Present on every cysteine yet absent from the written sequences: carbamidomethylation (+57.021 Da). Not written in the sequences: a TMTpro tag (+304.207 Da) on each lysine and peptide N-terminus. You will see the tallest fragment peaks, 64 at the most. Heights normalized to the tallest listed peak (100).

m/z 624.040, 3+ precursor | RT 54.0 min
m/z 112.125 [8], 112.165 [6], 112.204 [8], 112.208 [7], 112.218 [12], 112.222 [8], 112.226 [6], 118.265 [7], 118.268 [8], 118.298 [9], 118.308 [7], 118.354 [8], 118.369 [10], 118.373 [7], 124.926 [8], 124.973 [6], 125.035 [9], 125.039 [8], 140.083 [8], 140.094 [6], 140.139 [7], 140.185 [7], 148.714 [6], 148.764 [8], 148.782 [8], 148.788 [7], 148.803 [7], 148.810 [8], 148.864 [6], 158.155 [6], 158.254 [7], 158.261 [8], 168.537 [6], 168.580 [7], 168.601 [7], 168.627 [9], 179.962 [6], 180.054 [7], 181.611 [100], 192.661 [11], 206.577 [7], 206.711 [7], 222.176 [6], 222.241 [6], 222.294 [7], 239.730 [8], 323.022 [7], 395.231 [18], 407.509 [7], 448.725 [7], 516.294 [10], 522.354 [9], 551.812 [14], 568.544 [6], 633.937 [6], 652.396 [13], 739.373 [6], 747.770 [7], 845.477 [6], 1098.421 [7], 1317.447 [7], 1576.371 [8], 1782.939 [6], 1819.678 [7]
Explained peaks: 395.23 -> b_4++, 516.29 -> b_6++, 522.35 -> y_2, 551.81 -> b_7++, 652.40 -> b_3
Potential peptides:
1. AIYHLEAFVAK, good, 90%
Modifications: only the fixed ones
Elemental formula: C77[13C]14H142N16[15N]4O21
Calculated monoisotopic mass: 1869.1010 Da
Explained intensity: 11%
Backbone bonds with an ion: 5 of 10
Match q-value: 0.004
Protein match: Replication factor C subunit 3 (RFC3, P40938)
Taxon: Homo sapiens
Measured neutral mass: 1869.098 Da
Stretches of unproven order: A1-Y3, L5-E6, F8-V9, A10-K11

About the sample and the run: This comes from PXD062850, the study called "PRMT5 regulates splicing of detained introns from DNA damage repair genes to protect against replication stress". The sample derives from Homo sapiens. Enzymatic digestion was performed using trypsin. The spectra come from Orbitrap Eclipse, and fragmentation was by HCD.